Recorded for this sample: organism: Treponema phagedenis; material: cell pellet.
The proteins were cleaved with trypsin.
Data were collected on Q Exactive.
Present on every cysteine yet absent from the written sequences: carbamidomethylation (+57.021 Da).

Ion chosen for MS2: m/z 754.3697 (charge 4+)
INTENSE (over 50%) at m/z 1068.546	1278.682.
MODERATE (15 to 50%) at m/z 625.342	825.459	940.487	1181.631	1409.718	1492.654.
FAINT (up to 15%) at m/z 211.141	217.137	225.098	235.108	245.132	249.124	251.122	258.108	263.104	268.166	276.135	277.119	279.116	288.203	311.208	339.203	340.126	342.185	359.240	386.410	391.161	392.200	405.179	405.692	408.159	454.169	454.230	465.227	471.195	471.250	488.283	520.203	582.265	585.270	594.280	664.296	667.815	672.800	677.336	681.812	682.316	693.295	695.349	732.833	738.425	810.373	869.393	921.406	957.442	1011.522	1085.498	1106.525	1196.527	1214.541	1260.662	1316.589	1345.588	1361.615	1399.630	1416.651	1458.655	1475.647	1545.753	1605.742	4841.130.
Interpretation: HSDNKIDFQEFMIMPLGADSIHEAIR, very high, 99%
Mods: none; Monoisotopic mass: 3013.4426 Da; Precursor mass error: +2.3 ppm; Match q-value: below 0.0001; Protein match: Enolase (eno, A0AAE6M6D2); Measured neutral mass: 3013.450 Da; Order not fixed by the main ion series: H1-S2, I25-R26
Marked peaks: 1278.68 = y12, 1068.55 = y10, 825.46 = y7, 1181.63 = y11, 625.34 = y5, 1409.72 = y13, 940.49 = y8, 1492.65 = b12, 1361.62 = b11, 1214.54 = b10, 1011.52 = y9, 1605.74 = b13, 810.37 = b7, 488.28 = y4, 1260.66 = y12-H2O, 1085.50 = b9, 454.23 = PLGAD internal, 957.44 = b8, 217.14 = MI-CO internal, 279.12 = FM internal, 738.43 = y6, 268.17 = PLG internal, 225.10 = b2, 359.24 = y3, 582.27 = b5, 276.14 = FQ internal, 677.34 = b6-H2O, 277.12 = EF internal, 392.20 = FMI internal, 235.11 = DF-CO internal, 258.11 = QE internal, 405.18 = FQE internal, 245.13 = MI internal, 408.16 = EFM internal, 339.20 = PLGA internal, 251.12 = FM-CO internal, 520.20 = DFQE internal, 1196.53 = b10-H2O, 454.17 = b4, 672.80 = b11-NH3^2, 249.12 = EF-CO internal, 263.10 = DF internal, 405.69 = b7^2, 342.19 = IMP internal, 340.13 = b3, 695.35 = b6, 288.20 = y2, 391.16 = DFQ internal